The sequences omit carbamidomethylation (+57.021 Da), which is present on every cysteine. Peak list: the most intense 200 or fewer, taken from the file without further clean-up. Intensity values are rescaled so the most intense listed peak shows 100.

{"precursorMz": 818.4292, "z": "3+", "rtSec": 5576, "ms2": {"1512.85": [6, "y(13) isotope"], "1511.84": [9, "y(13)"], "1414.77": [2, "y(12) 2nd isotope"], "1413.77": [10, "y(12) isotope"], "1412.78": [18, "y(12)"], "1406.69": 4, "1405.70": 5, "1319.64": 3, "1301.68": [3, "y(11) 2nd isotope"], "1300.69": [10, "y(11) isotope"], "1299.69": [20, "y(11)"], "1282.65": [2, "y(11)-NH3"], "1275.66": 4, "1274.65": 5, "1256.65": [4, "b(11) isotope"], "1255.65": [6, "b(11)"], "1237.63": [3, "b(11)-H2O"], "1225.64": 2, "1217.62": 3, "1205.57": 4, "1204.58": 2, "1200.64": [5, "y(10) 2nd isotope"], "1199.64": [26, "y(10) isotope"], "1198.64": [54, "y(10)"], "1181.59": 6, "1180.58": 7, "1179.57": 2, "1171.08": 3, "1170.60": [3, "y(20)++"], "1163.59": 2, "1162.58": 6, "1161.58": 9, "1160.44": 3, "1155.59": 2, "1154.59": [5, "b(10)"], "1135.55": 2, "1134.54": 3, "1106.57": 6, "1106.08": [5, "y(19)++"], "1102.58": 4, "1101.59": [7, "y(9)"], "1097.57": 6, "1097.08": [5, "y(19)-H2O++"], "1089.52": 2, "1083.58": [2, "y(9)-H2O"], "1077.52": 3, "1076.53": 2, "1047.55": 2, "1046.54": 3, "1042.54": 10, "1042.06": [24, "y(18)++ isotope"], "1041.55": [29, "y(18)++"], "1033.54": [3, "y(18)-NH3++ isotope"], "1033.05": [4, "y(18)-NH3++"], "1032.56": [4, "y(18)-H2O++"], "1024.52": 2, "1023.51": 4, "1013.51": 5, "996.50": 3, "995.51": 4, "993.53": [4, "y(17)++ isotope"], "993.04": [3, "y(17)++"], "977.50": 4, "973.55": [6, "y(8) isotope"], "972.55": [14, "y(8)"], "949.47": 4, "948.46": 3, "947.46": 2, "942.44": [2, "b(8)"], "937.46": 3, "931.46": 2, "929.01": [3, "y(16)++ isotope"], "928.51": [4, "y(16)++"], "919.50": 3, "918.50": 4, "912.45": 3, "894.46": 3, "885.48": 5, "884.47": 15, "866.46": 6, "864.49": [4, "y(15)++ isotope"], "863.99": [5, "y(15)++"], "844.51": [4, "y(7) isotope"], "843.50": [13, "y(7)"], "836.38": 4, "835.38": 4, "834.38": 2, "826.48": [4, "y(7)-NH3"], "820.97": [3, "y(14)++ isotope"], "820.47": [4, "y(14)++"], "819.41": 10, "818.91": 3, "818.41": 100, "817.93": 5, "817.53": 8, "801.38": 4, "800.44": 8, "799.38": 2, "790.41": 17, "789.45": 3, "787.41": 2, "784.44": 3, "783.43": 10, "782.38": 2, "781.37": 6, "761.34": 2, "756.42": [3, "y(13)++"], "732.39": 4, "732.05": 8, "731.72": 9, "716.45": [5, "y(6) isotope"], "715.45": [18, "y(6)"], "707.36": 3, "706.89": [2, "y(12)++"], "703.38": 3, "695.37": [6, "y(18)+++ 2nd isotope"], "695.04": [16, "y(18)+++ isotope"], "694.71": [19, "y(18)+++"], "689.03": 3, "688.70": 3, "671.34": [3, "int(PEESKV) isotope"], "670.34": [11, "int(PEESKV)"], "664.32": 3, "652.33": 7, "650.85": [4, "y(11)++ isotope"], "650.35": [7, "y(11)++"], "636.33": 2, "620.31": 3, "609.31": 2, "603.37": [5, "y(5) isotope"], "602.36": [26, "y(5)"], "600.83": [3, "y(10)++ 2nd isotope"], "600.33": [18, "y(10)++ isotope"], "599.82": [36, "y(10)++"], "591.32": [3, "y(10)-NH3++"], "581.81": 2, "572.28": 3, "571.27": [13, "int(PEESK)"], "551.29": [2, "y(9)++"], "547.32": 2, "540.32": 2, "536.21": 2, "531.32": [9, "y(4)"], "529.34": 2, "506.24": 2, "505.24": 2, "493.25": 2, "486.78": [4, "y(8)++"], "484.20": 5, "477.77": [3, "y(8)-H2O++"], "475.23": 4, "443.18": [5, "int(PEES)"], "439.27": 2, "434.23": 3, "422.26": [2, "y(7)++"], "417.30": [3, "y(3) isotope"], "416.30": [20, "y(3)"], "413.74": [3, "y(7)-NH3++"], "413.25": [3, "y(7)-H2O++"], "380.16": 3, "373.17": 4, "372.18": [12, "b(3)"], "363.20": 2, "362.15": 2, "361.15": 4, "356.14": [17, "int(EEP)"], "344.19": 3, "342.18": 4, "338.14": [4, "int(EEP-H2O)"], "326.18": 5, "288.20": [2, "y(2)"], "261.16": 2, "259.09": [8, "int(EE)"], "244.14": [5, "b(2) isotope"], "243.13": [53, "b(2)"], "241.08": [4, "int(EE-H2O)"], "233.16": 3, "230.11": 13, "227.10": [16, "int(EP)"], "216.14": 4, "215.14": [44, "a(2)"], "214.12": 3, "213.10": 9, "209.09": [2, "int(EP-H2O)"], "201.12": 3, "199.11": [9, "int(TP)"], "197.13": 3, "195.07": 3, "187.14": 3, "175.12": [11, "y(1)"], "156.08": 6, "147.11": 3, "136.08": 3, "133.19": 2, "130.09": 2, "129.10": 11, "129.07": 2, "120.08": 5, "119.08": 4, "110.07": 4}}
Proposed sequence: LEEPEESKVLTPEEQLADKLR (99%)
Modified residues: none
Calculated mass: 2452.2697 Da
Precursor error: -1.6 ppm
Matched intensity: 57%
Cleavages seen: 20 of 20
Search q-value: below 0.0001

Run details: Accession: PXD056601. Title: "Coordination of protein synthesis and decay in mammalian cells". The sample was obtained from Mus musculus. The protease used was trypsin. Tandem mass spectra were obtained on Orbitrap Exploris 480 by means of HCD fragmentation.